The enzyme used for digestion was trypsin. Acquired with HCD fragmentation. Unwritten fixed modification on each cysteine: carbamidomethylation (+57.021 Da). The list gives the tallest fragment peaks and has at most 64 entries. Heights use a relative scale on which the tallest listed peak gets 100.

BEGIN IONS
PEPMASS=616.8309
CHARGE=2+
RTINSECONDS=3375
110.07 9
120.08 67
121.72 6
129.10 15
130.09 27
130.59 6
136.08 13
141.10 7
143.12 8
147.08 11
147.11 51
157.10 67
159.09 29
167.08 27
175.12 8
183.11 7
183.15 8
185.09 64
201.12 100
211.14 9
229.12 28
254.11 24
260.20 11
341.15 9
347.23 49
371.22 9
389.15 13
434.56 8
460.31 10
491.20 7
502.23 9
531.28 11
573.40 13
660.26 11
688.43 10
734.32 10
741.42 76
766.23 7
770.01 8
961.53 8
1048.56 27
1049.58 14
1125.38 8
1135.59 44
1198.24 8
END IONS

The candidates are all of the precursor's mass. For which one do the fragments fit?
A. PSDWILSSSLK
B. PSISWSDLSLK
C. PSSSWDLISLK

C - PSSSWDLISLK.

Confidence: almost certain
Peak assignments:
mz,ion
129.10,y1-H2O
130.09,y1-NH3
147.11,y1
157.10,a2
159.09,immonium W
167.08,b2-H2O
183.11,internal-IS-H2O
185.09,b2
201.12,internal-IS
229.12,internal-DL
254.11,b3-H2O
260.20,y2
341.15,b4-H2O
347.23,y3
460.31,y4
502.23,internal-SWDL
573.40,y5
660.26,b6
688.43,y6
961.53,y8
1048.56,y9
1135.59,y10